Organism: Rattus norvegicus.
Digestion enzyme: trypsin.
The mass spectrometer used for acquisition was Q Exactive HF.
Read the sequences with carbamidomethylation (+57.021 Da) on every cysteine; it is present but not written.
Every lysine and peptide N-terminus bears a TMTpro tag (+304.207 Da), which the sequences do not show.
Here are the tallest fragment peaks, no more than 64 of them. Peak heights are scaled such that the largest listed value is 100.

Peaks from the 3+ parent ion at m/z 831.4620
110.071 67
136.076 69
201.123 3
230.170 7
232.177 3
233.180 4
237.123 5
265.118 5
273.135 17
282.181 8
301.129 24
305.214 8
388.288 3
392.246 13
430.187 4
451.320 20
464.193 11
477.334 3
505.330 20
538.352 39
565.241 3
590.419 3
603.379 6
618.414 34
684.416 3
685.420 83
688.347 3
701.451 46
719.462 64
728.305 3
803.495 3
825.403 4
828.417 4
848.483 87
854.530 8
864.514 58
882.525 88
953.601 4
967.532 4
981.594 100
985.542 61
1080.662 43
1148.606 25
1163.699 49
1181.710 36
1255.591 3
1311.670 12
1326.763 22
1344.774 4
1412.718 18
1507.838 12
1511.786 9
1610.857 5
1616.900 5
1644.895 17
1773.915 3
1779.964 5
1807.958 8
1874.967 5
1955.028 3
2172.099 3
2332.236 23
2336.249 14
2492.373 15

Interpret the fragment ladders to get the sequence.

Converting the precursor at m/z 831.4620 (3+) to neutral mass gives 2491.364 Da.

y series, read from the C-terminus, beginning at water plus a proton (19.018):
y1 451.320: +432.302 = K(+304.21)
y2 538.352: +87.032 = S
y3 685.420: +147.068 = F
y4 848.483: +163.063 = Y
y5 985.542: +137.059 = H
y6 1148.606: +163.064 = Y
y7 1311.670: +163.064 = Y
y8 1412.718: +101.048 = T
y9 1511.786: +99.068 = V
y10 1610.857: +99.071 = V
y11 1773.915: +163.058 = Y
y12 1874.967: +101.052 = T
Last y ion to whole peptide (MH+): 617.40 = a gap that this step does not resolve

b ladder from the N-terminus, baseline proton = 1.007:
b1 392.246: +391.239 = S with the terminal +304.21
b2 505.330: +113.084 = L/I
b3 618.414: +113.084 = L/I
b4 719.462: +101.048 = T
b5 882.525: +163.063 = Y
b6 981.594: +99.069 = V
b7 1080.662: +99.068 = V
b8 1181.710: +101.048 = T
b9 1344.774: +163.064 = Y
b10 1507.838: +163.064 = Y
b11 1644.895: +137.057 = H
b12 1807.958: +163.063 = Y
b13 1955.028: +147.070 = F
Going from the last b ion to the whole peptide (MH+ minus water): 519.33 = a gap that may be K(+304.21) + S (this step gives no order)

The peptide comes out as SIITYVVTYYHYFSK, calculated mass 2491.365 Da. The masses do not tell L from I, so that choice is not read from the ladders.

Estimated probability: 0.99
Labelled peaks: 451.32 -> y1+; 538.35 -> y2+; 685.42 -> y3+; 848.48 -> y4+; 985.54 -> y5+; 1148.61 -> y6+; 1311.67 -> y7+; 1412.72 -> y8+; 1511.79 -> y9+; 1610.86 -> y10+; 1773.92 -> y11+; 1874.97 -> y12+; 392.25 -> b1+; 505.33 -> b2+; 618.41 -> b3+; 719.46 -> b4+; 882.53 -> b5+; 981.59 -> b6+; 1080.66 -> b7+; 1181.71 -> b8+; 1344.77 -> b9+; 1507.84 -> b10+; 1644.90 -> b11+; 1807.96 -> b12+; 1955.03 -> b13+; 967.53 -> y5-H2O+; 701.45 -> b4-H2O+; 864.51 -> b5-H2O+; 1163.70 -> b8-H2O+; 1326.76 -> b9-H2O+; 477.33 -> a2+; 590.42 -> a3+; 854.53 -> a5+; 953.60 -> a6+; 1616.90 -> a11+; 1779.96 -> a12+; 2492.37 -> p+; 201.12 -> internal VT; 237.12 -> internal TY-CO; 265.12 -> internal TY; 273.14 -> internal YH-CO; 301.13 -> internal YH; 464.19 -> internal YYH; 565.24 -> internal TYYH; 110.07 -> imm H; 136.08 -> imm Y; 305.21 -> tag ion